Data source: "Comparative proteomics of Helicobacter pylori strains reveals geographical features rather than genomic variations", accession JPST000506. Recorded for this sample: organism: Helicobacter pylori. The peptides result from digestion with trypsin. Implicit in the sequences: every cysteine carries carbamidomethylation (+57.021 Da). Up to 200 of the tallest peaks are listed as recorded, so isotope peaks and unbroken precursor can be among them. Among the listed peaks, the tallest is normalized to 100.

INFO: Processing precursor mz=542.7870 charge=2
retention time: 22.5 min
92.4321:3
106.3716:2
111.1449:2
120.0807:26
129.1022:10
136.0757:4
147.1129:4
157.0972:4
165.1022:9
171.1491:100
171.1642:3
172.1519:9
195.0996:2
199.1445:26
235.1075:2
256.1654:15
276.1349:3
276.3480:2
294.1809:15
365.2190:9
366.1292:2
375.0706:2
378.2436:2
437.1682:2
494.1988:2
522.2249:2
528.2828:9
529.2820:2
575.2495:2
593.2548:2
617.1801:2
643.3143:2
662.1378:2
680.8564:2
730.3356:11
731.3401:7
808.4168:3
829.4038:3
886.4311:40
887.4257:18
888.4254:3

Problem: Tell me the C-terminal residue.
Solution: K (lysine).

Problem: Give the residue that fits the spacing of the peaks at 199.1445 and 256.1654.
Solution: Here the gap is 57.0209, a match for glycine (G) with its residue mass of 57.0215.

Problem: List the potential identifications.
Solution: VVGVSDYAFK
Est. probability: 0.99

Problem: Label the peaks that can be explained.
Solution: 171.1491 is a2, 886.4311 is y8, 120.0807 is immonium F, 199.1445 is b2, 294.1809 is y2, 256.1654 is b3, 730.3356 is y6, 129.1022 is y1-H2O, 365.2190 is y3, 528.2828 is y4, 172.1519 is a2 M+1, 731.3401 is y6 M+1, 147.1129 is y1, 157.0972 is VG internal, 136.0757 is immonium Y, 829.4038 is y7, 366.1292 is SDY internal, 437.1682 is SDYA internal, 643.3143 is y5, 235.1075 is YA internal, 529.2820 is y4 M+1

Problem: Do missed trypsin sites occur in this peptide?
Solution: No.

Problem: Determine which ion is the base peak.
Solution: It is a2 at m/z 171.1491: the first 2 residues (VV), charge 1+, minus CO.

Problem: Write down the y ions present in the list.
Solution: y1, y2, y3, y4, y5, y6, y7 and y8.